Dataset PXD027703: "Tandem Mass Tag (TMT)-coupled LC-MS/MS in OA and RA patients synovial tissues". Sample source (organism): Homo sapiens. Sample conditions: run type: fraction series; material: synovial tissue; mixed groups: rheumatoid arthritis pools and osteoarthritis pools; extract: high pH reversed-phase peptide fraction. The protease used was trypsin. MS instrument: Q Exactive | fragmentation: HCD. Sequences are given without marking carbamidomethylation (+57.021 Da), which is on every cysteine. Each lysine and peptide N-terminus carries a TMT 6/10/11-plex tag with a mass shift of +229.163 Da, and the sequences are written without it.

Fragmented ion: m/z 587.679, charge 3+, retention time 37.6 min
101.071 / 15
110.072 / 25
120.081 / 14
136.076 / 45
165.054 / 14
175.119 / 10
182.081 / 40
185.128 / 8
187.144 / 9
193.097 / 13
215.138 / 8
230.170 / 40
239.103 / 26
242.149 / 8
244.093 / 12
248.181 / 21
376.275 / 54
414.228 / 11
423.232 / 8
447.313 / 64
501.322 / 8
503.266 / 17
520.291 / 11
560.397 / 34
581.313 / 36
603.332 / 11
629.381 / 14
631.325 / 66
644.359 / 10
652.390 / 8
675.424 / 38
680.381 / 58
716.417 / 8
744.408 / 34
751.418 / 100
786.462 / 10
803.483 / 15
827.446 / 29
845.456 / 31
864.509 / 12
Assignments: immonium Q (101.071), cleaved tag (230.170), y1 (376.275), y2 (447.313), b3 (503.266), y3 (560.397), a4 (603.332), b4 (631.325), y4 (675.424), a5 (716.417), b5 (744.408), y5-NH3 (786.462), y5 (803.483), b6-H2O (827.446), b6 (845.456)
Interpretation: EGSQLTLQDLAK (prob. 0.99)
Modifications: only the fixed ones
Monoisotopic mass: 1760.0086 Da
Cleavages seen: 9 of 11
Taxon: Homo sapiens